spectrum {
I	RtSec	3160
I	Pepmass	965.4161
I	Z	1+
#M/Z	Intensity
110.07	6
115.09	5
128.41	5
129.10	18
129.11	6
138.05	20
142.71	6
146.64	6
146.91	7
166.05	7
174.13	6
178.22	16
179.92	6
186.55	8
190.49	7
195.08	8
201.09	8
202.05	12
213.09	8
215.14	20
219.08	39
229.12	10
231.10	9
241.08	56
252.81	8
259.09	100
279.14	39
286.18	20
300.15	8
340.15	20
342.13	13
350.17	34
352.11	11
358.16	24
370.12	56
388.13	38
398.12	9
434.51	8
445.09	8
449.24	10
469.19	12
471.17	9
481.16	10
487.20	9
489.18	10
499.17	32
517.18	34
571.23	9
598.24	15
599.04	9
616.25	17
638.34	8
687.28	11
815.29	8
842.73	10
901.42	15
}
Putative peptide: EEEVEALM(ox) (confidence 0.65); EEEEVM(ox)IA (confidence 0.30)
Different peptides fit this precursor.
Precursor neutral mass: 964.409 Da
Matched peaks (top candidate):
166.05	y1+
215.14	y2-CH4SO+
231.10	a2+
259.09	b2+
279.14	y2+
286.18	y3-CH4SO+
300.15	int(VEA)
340.15	int(EEV-H2O)
350.17	y3+
358.16	int(EEV)
388.13	b3+
469.19	b4-H2O+
487.20	b4+
598.24	b5-H2O+
616.25	b5+
687.28	b6+
901.42	p-CH4SO+

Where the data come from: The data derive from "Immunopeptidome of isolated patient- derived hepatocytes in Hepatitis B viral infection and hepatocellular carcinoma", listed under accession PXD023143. This one is from Homo sapiens. Recorded for this sample: extract: HLA-I bound peptides (immunoprecipitation). Take into account that no protease digestion was applied to these peptides. The mass spectrometer used was Orbitrap Fusion Lumos, with HCD as the fragmentation method.